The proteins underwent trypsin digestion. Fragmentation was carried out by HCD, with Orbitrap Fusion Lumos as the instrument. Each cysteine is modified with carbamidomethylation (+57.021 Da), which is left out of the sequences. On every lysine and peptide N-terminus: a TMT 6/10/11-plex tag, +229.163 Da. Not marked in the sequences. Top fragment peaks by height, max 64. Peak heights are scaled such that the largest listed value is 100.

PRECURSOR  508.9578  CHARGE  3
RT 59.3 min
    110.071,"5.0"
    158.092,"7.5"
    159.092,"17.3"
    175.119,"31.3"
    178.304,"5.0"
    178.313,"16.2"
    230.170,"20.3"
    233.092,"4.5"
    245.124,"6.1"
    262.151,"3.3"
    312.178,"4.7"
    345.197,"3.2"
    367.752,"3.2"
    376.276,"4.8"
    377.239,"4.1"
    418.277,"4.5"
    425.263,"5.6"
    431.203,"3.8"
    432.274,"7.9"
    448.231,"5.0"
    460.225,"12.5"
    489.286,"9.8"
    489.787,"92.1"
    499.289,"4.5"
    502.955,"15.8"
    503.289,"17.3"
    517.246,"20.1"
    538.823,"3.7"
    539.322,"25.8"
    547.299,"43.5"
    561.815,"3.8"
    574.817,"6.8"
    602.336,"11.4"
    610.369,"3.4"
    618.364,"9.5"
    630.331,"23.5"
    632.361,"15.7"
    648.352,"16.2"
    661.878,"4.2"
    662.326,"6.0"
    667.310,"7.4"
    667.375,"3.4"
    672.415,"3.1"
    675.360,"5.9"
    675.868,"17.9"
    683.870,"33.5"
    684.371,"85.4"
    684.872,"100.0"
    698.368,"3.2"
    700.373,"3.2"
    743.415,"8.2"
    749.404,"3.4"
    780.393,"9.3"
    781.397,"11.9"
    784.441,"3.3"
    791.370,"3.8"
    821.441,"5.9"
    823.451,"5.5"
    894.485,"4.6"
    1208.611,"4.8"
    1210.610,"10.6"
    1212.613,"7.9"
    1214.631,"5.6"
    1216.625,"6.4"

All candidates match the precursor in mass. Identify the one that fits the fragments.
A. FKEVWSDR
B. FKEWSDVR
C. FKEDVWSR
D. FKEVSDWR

C
Matched b and y ion counts: 9 for A, 8 for B, 13 for C and 8 for D.

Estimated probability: 0.99
Ion assignments:
y_1 175.119
y_2 262.151
y_3 448.231
y_4 547.299
y_5 662.326
y_6 791.370
y_7(2+) 574.817
b_1 377.239
b_2(2+) 367.752
b_3(2+) 432.274
b_4(2+) 489.787
b_5(2+) 539.322
b_6(2+) 632.361
y_1-NH3 158.092
y_2-NH3 245.124
y_3-NH3 431.203
p-H2O(3+) 502.955
internal-KED 602.336
immonium W 159.092
whole tag 230.170
p-H2O(3+) M+1 503.289